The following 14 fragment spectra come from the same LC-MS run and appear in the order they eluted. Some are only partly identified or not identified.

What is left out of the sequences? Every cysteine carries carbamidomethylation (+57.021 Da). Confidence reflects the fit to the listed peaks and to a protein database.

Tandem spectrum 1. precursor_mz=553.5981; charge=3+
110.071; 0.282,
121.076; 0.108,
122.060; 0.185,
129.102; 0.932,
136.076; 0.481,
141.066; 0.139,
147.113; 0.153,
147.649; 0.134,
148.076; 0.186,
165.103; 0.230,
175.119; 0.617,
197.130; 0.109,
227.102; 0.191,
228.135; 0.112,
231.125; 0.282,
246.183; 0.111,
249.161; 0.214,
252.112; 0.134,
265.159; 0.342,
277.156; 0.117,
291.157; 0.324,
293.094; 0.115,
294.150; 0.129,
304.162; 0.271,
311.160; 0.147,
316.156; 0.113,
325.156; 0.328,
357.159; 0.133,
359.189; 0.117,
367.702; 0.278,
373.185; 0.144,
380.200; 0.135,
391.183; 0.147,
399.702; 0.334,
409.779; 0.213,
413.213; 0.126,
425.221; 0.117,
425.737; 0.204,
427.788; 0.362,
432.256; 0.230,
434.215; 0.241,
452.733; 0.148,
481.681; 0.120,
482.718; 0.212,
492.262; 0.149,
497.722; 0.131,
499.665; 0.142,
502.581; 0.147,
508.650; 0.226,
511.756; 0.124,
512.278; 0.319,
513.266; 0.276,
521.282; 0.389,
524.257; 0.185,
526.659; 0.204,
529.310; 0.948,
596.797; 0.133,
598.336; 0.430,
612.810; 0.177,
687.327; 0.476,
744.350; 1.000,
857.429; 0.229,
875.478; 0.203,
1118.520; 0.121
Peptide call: not identified

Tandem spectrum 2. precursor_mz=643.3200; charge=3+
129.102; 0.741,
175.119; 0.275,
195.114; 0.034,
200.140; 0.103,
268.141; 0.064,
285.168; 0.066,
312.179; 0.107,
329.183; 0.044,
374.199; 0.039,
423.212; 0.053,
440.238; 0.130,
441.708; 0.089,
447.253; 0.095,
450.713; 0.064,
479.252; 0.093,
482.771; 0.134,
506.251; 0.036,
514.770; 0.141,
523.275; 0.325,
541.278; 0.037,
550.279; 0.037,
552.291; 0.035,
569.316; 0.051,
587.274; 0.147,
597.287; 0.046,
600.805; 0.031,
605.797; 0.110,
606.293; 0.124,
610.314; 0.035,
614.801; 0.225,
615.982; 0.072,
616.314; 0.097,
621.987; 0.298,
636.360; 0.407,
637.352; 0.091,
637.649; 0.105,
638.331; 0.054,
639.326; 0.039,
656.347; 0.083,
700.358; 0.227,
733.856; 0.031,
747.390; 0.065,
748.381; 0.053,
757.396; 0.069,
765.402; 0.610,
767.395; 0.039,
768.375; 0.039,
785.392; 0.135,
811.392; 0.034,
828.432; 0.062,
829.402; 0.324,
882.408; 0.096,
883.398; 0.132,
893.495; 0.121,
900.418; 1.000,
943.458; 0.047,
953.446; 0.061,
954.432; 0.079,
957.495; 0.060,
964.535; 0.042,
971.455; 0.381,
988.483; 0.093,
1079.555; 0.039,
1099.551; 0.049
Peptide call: QRLGGGSEDAKEIM[Oxidation]QHR
How sure: 99%
Could also be: none
Molecular formula: C77H130N28O28S; Share of listed intensity explained: 81%; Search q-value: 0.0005
Assigned peaks: y1+ at 175.12 | int(AK) at 200.14 | b2-NH3+ at 268.14 | b2+ at 285.17 | y2+ at 312.18 | int(AKE) at 329.18 | y3-NH3+ at 423.21 | y3+ at 440.24 | b9-H2O++ at 441.71 | y7-CH4SO++ at 447.25 | b9++ at 450.71 | y7++ at 479.25 | y8-CH4SO++ at 482.77 | y8-NH3++ at 506.25 | y8++ at 514.77 | y4-CH4SO+ at 523.28 | b11-H2O++ at 541.28 | b11++ at 550.28 | b6-NH3+ at 552.29 | b6+ at 569.32 | y4+ at 587.27 | b12-H2O++ at 605.80 | b12-NH3++ at 606.29 | b12++ at 614.80 | p-CH4SO+++ at 621.99 | y5-CH4SO+ at 636.36 | p-NH3+++ at 637.65 | b7-NH3+ at 639.33 | b7+ at 656.35 | y5+ at 700.36 | a8+ at 757.40 | y6-CH4SO+ at 765.40 | b8+ at 785.39 | y6-H2O+ at 811.39 | y6+ at 829.40 | b9-H2O+ at 882.41 | b9-NH3+ at 883.40 | y7-CH4SO+ at 893.50 | b9+ at 900.42 | a10+ at 943.46 | b10-H2O+ at 953.45 | b10-NH3+ at 954.43 | y7+ at 957.50 | y8-CH4SO+ at 964.54 | b10+ at 971.46 | y9-CH4SO+ at 1079.56 | b11+ at 1099.55

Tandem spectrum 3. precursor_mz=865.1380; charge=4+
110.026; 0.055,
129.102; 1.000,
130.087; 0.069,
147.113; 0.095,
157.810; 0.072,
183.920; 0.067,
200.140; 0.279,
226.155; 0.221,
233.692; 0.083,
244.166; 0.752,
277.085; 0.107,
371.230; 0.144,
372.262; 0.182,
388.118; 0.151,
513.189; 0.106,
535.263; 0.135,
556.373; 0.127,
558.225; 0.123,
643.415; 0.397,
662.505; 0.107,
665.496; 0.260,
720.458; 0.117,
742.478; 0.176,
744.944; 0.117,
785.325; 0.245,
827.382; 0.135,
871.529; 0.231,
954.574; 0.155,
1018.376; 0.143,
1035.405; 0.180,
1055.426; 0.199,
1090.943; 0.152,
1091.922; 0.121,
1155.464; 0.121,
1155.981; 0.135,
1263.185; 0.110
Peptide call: KQEEEEM[Oxidation]DFRSGSPSDNSGAEEMEVSLAKPK
How sure: 85%
Could also be: KQEEEEMDFRSGSPSDNSGAEEM[Oxidation]EVSLAKPK (confidence 5%)
Molecular formula: C141H225N39O58S2; Share of listed intensity explained: 70%; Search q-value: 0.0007
Assigned peaks (top candidate): y1-H2O+ at 129.10 | y1-NH3+ at 130.09 | y1+ at 147.11 | int(AK) at 200.14 | y2-H2O+ at 226.16 | y2+ at 244.17 | int(EM[Oxidation]) at 277.09 | int(VSLA) at 371.23 | y3+ at 372.26 | y5+ at 556.37 | y6+ at 643.42 | y7+ at 742.48 | b13++ at 785.33 | y8+ at 871.53 | b8-NH3+ at 1018.38 | b8+ at 1035.41 | b19-NH3++ at 1055.43 | b20-NH3++ at 1090.94 | b21-NH3++ at 1155.46

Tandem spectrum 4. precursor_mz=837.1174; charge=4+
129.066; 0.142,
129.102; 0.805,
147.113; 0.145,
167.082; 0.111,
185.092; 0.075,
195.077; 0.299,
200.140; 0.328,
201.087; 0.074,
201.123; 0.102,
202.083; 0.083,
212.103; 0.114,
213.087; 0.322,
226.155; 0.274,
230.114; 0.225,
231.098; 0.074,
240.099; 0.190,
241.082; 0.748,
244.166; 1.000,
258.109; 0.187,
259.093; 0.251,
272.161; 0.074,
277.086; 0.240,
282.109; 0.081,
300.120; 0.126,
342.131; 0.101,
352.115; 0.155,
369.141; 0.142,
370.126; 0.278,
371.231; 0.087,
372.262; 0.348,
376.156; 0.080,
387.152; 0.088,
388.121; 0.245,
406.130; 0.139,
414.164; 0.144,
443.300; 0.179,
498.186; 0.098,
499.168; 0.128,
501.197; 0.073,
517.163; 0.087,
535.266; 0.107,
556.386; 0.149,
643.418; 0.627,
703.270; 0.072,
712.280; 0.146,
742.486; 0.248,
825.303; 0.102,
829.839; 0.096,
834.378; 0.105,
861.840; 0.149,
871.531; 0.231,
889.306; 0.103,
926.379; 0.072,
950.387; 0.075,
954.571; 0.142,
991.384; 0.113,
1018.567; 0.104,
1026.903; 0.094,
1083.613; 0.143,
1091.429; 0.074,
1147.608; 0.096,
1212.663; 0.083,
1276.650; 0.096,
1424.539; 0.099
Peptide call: QEEEEM[Oxidation]DFRSGSPSDNSGAEEM[Oxidation]EVSLAKPK
How sure: 90%
Could also be: none
Molecular formula: C135H213N37O58S2; Share of listed intensity explained: 84%; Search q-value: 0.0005
Assigned peaks: int(GA) at 129.07 | y1-H2O+ at 129.10 | y1+ at 147.11 | int(SP-H2O) at 167.08 | int(SP) at 185.09 | int(AK) at 200.14 | int(AE) at 201.09 | int(SL) at 201.12 | int(NS) at 202.08 | y2-H2O+ at 226.16 | a2+ at 230.11 | int(EE-CO) at 231.10 | b2-H2O+ at 240.10 | b2-NH3+ at 241.08 | y2+ at 244.17 | b2+ at 258.11 | int(EE) at 259.09 | int(SLA) at 272.16 | int(EM[Oxidation]) at 277.09 | int(PSD-H2O) at 282.11 | int(PSD) at 300.12 | b3-H2O+ at 369.14 | b3-NH3+ at 370.13 | int(VSLA) at 371.23 | y3+ at 372.26 | int(M[Oxidation]EV) at 376.16 | b3+ at 387.15 | int(EEM[Oxidation]-H2O) at 388.12 | int(EEM[Oxidation]) at 406.13 | int(PSDN) at 414.16 | y4+ at 443.30 | b4-H2O+ at 498.19 | b4-NH3+ at 499.17 | int(PSDNS) at 501.20 | y5+ at 556.39 | y6+ at 643.42 | b12-H2O++ at 712.28 | y7+ at 742.49 | b15-H2O++ at 861.84 | y8+ at 871.53 | y9-CH4SO+ at 954.57 | b18-NH3++ at 991.38 | y9+ at 1018.57 | b19-NH3++ at 1026.90 | y10-CH4SO+ at 1083.61 | b20-NH3++ at 1091.43 | y10+ at 1147.61 | y11+ at 1276.65 | b12-NH3+ at 1424.54

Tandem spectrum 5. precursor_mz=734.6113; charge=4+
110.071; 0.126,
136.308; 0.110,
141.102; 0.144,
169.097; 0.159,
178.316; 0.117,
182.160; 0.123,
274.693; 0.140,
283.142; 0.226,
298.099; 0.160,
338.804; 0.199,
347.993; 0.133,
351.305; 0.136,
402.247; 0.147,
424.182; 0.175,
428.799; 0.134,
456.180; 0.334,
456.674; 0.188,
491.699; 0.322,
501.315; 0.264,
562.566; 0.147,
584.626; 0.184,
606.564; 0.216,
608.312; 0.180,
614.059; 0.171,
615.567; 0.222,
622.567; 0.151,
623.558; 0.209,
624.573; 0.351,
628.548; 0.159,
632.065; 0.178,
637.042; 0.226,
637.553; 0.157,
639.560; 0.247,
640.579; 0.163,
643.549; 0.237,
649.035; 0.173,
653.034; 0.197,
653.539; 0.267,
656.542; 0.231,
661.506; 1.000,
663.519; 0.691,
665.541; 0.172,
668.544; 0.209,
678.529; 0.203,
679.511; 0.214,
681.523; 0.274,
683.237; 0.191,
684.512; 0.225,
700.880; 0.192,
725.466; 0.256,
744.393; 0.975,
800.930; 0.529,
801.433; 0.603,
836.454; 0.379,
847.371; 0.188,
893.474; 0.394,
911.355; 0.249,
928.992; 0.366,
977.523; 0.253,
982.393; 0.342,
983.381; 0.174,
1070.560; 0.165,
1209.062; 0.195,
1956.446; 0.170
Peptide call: TM[Oxidation]HCHLDAPANAISVCRDAAQVVVAGR
How sure: 90%
Could also be: none
Molecular formula: C120H199N41O39S3; Share of listed intensity explained: 39%; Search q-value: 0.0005
Assigned peaks: immonium H at 110.07 | int(PAN) at 283.14 | y4+ at 402.25 | b7++ at 456.18 | b8++ at 491.70 | y5+ at 501.32 | b5+ at 683.24 | y13++ at 700.88 | y14++ at 744.39 | y15++ at 800.93 | y15++ iso1 at 801.43 | y16++ at 836.45 | y17++ at 893.47 | b7+ at 911.36 | y18++ at 928.99 | y19++ at 977.52 | b8+ at 982.39 | y21++ at 1070.56 | b22-H2O++ at 1209.06

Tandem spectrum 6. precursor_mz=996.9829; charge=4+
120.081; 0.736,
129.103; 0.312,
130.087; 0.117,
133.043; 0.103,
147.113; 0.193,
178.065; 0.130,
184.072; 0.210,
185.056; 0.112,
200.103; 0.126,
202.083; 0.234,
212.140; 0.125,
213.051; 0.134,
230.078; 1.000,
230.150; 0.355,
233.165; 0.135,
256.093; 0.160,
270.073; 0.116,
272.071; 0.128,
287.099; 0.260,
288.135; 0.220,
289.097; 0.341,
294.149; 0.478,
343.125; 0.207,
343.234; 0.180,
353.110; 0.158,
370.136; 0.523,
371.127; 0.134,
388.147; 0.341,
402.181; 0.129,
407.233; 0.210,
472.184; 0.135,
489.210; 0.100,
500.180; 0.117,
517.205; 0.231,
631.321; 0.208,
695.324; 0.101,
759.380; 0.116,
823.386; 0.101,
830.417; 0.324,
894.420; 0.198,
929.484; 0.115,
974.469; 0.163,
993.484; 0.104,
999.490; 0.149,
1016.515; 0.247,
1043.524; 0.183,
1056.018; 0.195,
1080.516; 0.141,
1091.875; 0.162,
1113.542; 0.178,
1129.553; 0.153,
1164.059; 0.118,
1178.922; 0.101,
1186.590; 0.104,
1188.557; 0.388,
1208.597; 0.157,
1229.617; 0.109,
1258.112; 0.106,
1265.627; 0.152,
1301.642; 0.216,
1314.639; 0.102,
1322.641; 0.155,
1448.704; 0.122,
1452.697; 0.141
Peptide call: NDGTFIGYKERPQDVDQREAPLNNFSVAQCQLM[Oxidation]K
How sure: 90%
Could also be: none
Molecular formula: C170H266N50O57S2; Share of listed intensity explained: 62%; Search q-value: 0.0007
Assigned peaks: immonium F at 120.08 | y1-H2O+ at 129.10 | y1-NH3+ at 130.09 | immonium C(cam) at 133.04 | y1+ at 147.11 | int(AQ) at 200.10 | a2+ at 202.08 | b2-NH3+ at 213.05 | b2+ at 230.08 | y2-CH4SO+ at 230.15 | b3-NH3+ at 270.07 | b3+ at 287.10 | int(QC) at 289.10 | y2+ at 294.15 | y3-CH4SO+ at 343.23 | b4-H2O+ at 370.14 | b4+ at 388.15 | int(CQL) at 402.18 | y3+ at 407.23 | b5-H2O+ at 517.21 | y5-CH4SO+ at 631.32 | y5+ at 695.32 | y6-CH4SO+ at 759.38 | y6+ at 823.39 | y7-CH4SO+ at 830.42 | y7+ at 894.42 | y8-CH4SO+ at 929.48 | y8+ at 993.48 | y9-CH4SO+ at 1016.52 | y9+ at 1080.52 | b22++ at 1265.63 | b23++ at 1322.64

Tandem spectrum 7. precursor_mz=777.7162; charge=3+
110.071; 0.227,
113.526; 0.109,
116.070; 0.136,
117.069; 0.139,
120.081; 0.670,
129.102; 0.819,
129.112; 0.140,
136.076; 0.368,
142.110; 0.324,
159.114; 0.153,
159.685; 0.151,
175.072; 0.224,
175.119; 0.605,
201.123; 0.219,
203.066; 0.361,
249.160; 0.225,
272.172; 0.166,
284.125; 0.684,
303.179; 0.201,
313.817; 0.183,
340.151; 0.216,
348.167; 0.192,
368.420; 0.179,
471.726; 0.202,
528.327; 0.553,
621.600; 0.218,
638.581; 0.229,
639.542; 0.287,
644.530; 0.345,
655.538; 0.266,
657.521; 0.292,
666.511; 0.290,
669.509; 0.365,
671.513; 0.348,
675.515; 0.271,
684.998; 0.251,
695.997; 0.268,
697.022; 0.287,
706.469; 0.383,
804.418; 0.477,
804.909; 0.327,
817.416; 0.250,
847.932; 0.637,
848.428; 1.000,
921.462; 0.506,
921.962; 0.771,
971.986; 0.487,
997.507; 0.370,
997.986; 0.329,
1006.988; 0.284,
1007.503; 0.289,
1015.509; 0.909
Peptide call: DSVSTFSGQSESVRDVQFSIR
How sure: 90%
Could also be: none
Molecular formula: C98H155N29O37; Share of listed intensity explained: 43%; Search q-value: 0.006
Assigned peaks: immonium F at 120.08 | immonium R at 129.11 | a2+ at 175.07 | y1+ at 175.12 | b2+ at 203.07 | b3-H2O+ at 284.13 | y14++ at 804.42 | y15++ at 847.93 | y15++ iso1 at 848.43 | y16++ at 921.46 | y16++ iso1 at 921.96 | y17++ at 971.99 | y18-NH3++ at 1006.99 | y18++ at 1015.51

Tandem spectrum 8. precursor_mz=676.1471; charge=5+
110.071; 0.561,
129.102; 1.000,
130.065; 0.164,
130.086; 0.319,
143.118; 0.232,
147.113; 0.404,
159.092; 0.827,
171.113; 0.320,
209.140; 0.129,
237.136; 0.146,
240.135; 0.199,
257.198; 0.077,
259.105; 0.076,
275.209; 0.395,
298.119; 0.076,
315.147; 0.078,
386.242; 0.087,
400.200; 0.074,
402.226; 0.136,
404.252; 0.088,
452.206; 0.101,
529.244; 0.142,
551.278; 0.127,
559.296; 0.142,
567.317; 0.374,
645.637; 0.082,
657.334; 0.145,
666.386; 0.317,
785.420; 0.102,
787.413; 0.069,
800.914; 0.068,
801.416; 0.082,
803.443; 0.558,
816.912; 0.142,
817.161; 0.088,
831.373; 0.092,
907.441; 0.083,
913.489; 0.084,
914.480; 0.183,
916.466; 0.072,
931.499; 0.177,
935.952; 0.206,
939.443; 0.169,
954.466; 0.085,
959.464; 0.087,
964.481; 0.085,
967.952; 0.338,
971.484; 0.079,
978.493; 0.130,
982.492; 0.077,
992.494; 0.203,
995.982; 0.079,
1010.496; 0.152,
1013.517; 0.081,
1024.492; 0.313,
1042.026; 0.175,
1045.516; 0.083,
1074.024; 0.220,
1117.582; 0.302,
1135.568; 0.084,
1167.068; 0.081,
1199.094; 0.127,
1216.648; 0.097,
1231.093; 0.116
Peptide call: LGGGSEDAKEIM[Oxidation]QHRFFAGIVWQHVYEKK
How sure: 90%
Could also be: none
Molecular formula: C153H230N42O43S; Share of listed intensity explained: 66%; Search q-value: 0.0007
Assigned peaks: immonium H at 110.07 | y1-H2O+ at 129.10 | y1-NH3+ at 130.09 | a2+ at 143.12 | y1+ at 147.11 | immonium W at 159.09 | b2+ at 171.11 | int(HV-CO) at 209.14 | int(HV) at 237.14 | y2-H2O+ at 257.20 | int(GGGS) at 259.11 | y2+ at 275.21 | int(WQ) at 315.15 | y3-H2O+ at 386.24 | int(HVY) at 400.20 | y6++ at 402.23 | y3+ at 404.25 | int(WQH) at 452.21 | int(HVYE) at 529.24 | int(VWQH) at 551.28 | y8++ at 559.30 | y4+ at 567.32 | y5+ at 666.39 | y6+ at 803.44 | y7-H2O+ at 913.49 | y7-NH3+ at 914.48 | y7+ at 931.50 | b18++ at 995.98 | b19++ at 1024.49 | y8+ at 1117.58 | y9+ at 1216.65

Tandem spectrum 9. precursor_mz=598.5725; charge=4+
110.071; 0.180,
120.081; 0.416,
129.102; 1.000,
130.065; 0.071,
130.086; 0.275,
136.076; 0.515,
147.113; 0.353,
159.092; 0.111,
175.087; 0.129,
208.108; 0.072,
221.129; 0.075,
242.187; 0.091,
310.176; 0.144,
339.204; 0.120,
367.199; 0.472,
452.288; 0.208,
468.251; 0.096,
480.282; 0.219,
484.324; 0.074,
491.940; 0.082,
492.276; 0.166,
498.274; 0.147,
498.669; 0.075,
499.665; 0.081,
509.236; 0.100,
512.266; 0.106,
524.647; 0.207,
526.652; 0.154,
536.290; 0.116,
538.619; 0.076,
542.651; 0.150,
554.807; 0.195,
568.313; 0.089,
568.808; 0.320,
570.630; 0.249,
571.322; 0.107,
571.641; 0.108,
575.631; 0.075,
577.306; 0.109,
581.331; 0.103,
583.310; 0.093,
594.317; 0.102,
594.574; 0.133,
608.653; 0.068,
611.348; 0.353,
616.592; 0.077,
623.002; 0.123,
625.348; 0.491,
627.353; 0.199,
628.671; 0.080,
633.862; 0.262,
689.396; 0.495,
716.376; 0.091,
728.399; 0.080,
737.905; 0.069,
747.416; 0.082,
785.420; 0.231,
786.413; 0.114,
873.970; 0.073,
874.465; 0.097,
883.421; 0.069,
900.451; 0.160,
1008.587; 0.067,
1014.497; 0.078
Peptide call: no confident match

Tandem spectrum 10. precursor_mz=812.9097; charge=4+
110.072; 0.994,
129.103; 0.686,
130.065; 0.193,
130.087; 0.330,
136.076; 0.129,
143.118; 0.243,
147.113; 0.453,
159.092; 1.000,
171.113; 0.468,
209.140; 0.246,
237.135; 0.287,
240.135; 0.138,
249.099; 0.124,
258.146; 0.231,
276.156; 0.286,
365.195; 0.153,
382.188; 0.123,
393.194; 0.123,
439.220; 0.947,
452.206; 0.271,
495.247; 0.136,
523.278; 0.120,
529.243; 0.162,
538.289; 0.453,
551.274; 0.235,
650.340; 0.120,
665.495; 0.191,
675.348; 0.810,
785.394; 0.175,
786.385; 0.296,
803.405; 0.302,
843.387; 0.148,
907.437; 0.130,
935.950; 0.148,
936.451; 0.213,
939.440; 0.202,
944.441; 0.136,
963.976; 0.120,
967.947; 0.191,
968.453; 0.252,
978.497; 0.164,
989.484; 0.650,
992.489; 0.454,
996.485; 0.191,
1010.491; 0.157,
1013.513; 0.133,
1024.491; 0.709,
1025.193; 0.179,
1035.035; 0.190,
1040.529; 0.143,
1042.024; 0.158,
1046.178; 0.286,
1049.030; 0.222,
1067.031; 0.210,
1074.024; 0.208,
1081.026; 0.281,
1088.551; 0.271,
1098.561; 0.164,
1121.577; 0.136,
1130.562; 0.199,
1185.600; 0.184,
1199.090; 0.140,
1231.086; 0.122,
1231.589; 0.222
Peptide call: LGGGSEDAKEIM[Oxidation]QHRFFAGIVWQHVYEK
How sure: 90%
Could also be: none
Molecular formula: C147H218N40O42S; Share of listed intensity explained: 65%; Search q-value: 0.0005
Assigned peaks: immonium H at 110.07 | y1-H2O+ at 129.10 | y1-NH3+ at 130.09 | immonium Y at 136.08 | a2+ at 143.12 | y1+ at 147.11 | immonium W at 159.09 | b2+ at 171.11 | int(HV-CO) at 209.14 | int(HV) at 237.14 | y2-H2O+ at 258.15 | y2+ at 276.16 | int(QHV) at 365.20 | y3+ at 439.22 | int(WQH) at 452.21 | y7++ at 495.25 | int(HVYE) at 529.24 | y4+ at 538.29 | int(VWQH) at 551.27 | y5+ at 675.35 | y6-H2O+ at 785.39 | y6-NH3+ at 786.39 | y6+ at 803.41 | b10+ at 944.44 | y7+ at 989.48 | b19++ at 1024.49 | b20++ at 1081.03 | y8+ at 1088.55 | b21++ at 1130.56

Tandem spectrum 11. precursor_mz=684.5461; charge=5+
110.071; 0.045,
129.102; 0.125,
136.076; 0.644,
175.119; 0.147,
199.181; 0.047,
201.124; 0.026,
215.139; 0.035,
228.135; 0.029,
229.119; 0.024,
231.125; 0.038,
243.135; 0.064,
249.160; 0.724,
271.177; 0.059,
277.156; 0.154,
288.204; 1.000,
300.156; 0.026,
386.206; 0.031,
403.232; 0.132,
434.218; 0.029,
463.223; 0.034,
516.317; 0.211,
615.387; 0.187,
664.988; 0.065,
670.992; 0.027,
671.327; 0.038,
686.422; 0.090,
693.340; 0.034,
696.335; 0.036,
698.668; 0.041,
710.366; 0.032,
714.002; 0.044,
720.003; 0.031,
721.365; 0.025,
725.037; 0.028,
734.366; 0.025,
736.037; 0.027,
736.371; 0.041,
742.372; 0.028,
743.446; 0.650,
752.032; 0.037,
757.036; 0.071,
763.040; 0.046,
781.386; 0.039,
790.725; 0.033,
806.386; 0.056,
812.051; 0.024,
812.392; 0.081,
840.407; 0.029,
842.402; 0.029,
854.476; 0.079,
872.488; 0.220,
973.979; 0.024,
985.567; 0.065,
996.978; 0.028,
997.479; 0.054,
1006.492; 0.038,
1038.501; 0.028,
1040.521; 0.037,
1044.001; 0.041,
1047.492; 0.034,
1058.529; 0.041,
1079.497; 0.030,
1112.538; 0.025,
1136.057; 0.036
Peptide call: YIADKHNM[Oxidation]LGGCPKERAEISM[Oxidation]LEGAVLDIR
How sure: 90%
Could also be: none
Molecular formula: C145H240N42O47S3; Share of listed intensity explained: 77%; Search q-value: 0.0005
Assigned peaks: immonium H at 110.07 | immonium Y at 136.08 | y1+ at 175.12 | int(IS) at 201.12 | int(EI-CO) at 215.14 | int(LGG) at 228.14 | int(LD) at 229.12 | int(EI) at 243.14 | a2+ at 249.16 | y2-NH3+ at 271.18 | b2+ at 277.16 | y2+ at 288.20 | int(IAD) at 300.16 | y3-NH3+ at 386.21 | y3+ at 403.23 | b4+ at 463.22 | y4+ at 516.32 | y5+ at 615.39 | y6+ at 686.42 | b18+++ at 696.34 | b6-H2O+ at 710.37 | y7+ at 743.45 | b20+++ at 763.04 | b21+++ at 812.05 | y8-H2O+ at 854.48 | y8+ at 872.49 | y9+ at 985.57 | b18++ at 1044.00

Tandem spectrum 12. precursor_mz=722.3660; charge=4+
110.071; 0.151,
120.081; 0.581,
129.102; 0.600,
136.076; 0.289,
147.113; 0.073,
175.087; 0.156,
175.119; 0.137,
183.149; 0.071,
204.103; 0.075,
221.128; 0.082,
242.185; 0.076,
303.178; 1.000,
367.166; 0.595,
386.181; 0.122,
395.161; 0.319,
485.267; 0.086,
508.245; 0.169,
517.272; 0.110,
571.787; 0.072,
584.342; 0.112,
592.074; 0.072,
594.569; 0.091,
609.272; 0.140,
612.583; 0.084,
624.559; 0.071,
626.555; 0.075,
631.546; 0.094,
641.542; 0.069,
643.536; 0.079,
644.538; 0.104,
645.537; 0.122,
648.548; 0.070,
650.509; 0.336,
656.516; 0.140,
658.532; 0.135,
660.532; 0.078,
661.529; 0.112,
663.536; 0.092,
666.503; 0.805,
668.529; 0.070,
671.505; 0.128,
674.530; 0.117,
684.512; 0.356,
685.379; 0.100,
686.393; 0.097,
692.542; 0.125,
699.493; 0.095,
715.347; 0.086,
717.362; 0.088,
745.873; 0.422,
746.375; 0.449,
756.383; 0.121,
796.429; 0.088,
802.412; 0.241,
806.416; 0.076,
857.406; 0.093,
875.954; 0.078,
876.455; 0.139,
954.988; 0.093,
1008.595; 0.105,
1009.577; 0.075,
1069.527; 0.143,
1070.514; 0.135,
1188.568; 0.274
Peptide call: no confident match

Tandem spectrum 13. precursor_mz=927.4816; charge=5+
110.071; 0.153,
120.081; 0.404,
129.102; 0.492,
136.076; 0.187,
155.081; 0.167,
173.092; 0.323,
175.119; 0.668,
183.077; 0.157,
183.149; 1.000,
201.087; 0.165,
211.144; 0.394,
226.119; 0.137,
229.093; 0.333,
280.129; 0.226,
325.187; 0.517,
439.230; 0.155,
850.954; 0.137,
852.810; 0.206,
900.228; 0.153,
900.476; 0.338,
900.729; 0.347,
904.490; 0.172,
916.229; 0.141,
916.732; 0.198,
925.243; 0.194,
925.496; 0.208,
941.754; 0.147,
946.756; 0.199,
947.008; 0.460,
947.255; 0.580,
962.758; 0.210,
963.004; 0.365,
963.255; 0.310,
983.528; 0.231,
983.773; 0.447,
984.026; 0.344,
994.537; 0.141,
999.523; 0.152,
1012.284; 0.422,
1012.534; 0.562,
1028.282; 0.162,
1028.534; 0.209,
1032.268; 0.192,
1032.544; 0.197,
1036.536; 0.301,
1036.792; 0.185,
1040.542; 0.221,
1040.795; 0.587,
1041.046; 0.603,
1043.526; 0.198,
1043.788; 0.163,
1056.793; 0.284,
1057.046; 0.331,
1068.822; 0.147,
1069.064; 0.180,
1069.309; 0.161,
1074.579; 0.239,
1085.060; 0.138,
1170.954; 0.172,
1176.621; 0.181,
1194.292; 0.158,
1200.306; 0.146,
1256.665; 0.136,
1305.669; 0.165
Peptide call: EAPLNNFSVAQCQLM[Oxidation]KTERPRPNTFIIRCLQWTTVIER
How sure: 60%
Could also be: anything else (confidence 40%)
Assigned peaks: immonium F at 120.08 | a2+ at 173.09 | y1+ at 175.12 | b2-H2O+ at 183.08 | b2+ at 201.09 | b3-H2O+ at 280.13 | y20+++ at 852.81 | y7+ at 904.49 | y8+ at 1032.54 | b10+ at 1043.53 | y10+ at 1305.67

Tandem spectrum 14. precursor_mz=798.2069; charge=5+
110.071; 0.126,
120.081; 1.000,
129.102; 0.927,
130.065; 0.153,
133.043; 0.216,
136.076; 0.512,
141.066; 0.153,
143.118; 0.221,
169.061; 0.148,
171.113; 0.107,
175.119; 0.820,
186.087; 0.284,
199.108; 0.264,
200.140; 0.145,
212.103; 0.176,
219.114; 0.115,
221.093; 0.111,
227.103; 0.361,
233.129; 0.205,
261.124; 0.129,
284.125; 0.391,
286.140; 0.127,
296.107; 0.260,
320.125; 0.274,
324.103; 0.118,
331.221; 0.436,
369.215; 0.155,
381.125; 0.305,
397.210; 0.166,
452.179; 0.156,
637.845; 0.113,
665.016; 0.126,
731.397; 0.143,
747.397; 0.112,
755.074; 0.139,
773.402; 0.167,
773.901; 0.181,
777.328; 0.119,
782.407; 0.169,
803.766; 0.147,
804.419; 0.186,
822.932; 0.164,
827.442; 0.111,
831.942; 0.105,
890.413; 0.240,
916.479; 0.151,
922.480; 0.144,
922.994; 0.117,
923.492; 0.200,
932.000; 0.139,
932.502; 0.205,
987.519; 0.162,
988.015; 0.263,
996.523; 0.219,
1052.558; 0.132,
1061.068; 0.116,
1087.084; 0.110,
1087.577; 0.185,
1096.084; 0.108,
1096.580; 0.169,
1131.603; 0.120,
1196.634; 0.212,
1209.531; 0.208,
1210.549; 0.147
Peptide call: ANPEGLCYGLFGDLAFAAKESLVAAESGRKPYTGDRR
How sure: 90%
Could also be: none
Molecular formula: C175H272N50O55S; Share of listed intensity explained: 76%; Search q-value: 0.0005
Assigned peaks: immonium F at 120.08 | immonium C(cam) at 133.04 | immonium Y at 136.08 | int(GL-CO) at 143.12 | b2-NH3+ at 169.06 | int(GL) at 171.11 | y1+ at 175.12 | b2+ at 186.09 | int(PE-CO) at 199.11 | int(AK) at 200.14 | int(NP) at 212.10 | int(AF) at 219.11 | int(YG) at 221.09 | int(PE) at 227.10 | int(PY-CO) at 233.13 | int(PY) at 261.12 | int(PEG) at 284.13 | int(GDL) at 286.14 | int(CY-CO) at 296.11 | int(FGD) at 320.13 | int(CY) at 324.10 | y2+ at 331.22 | int(CYG) at 381.13 | int(PEGL) at 397.21 | b5-NH3+ at 452.18 | y11-H2O++ at 637.85 | y14-H2O++ at 773.40 | y14-NH3++ at 773.90 | y14++ at 782.41 | y22+++ at 803.77 | y15-H2O++ at 822.93 | y23+++ at 827.44 | y15++ at 831.94 | y26+++ at 922.48 | y17-H2O++ at 922.99 | y17-NH3++ at 923.49 | y17++ at 932.00 | y17++ iso1 at 932.50 | y18-H2O++ at 987.52 | y18-NH3++ at 988.02 | y18++ at 996.52 | y20-H2O++ at 1087.08 | y20-NH3++ at 1087.58 | y20++ at 1096.08 | y20++ iso1 at 1096.58 | y21++ at 1131.60 | y22-NH3++ at 1196.63

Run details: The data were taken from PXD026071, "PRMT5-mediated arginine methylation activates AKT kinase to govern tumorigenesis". Organism(s): Homo sapiens. The study asks whether arginine methylation directly regulates AKT kinase activity and identifies PRMT5-mediated symmetric dimethylation of AKT1 at R391. For mass spectrometry, HA-AKT1 was expressed in HEK293T cells, immunoprecipitated, gel-purified and digested to map the methylation site. Recorded for this sample: strain: HEK293T; material: cells; genotype: HA-AKT1 overexpression; time: 48 h post transfection; extract: HA immunoprecipitation, AKT1 gel band. Protein cleavage by trypsin. Instrument: Orbitrap Fusion Lumos, HCD.